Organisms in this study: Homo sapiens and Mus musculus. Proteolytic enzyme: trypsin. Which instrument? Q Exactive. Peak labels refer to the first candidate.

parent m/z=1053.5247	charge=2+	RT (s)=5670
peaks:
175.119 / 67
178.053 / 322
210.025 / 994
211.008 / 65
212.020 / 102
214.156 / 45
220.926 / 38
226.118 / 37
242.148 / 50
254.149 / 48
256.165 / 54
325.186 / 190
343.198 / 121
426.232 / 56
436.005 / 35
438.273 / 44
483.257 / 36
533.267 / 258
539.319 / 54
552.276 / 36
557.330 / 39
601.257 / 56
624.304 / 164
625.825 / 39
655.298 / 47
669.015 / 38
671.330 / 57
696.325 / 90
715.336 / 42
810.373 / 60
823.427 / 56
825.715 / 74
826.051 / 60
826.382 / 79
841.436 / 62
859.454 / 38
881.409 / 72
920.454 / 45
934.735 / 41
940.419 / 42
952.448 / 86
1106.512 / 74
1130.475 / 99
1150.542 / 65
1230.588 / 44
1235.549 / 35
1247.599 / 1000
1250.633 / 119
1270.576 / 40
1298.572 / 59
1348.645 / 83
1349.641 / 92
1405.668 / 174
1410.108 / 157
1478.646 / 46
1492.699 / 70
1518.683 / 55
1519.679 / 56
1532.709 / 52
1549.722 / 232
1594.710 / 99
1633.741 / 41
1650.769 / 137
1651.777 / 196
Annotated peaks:
y(1)+	175.119
b(3)+	256.165
b(4)-H2O+	325.186
b(4)+	343.198
b(5)-H2O+	438.273
y(5)+	533.267
b(6)-H2O+	539.319
int(PPTAAN)	552.276
b(6)+	557.330
y(12)++	624.304
y(6)+	696.325
y(7)+	810.373
b(10)-H2O+	841.436
b(10)+	859.454
y(8)+	881.409
y(9)+	952.448
y(11)+	1150.542
y(12)+	1247.599
y(13)+	1348.645
y(13)+ iso1	1349.641
y(14)+	1405.668
y(15)+	1492.699
y(16)-NH3+	1532.709
y(16)+	1549.722
y(17)-NH3+	1633.741
y(17)+	1650.769
y(17)+ iso1	1651.777
Best hit: AALSLTGSGTPPTAANYPSSSR (prob. 99%)
Modifications: none
Molecular formula: C89H144N26O33
Theoretical neutral mass: 2105.0389 Da
Precursor mass error: -1.9 ppm
Observed mass: 2105.035 Da
Stretches of unproven order: A1-L3, P12-T13, P18-S21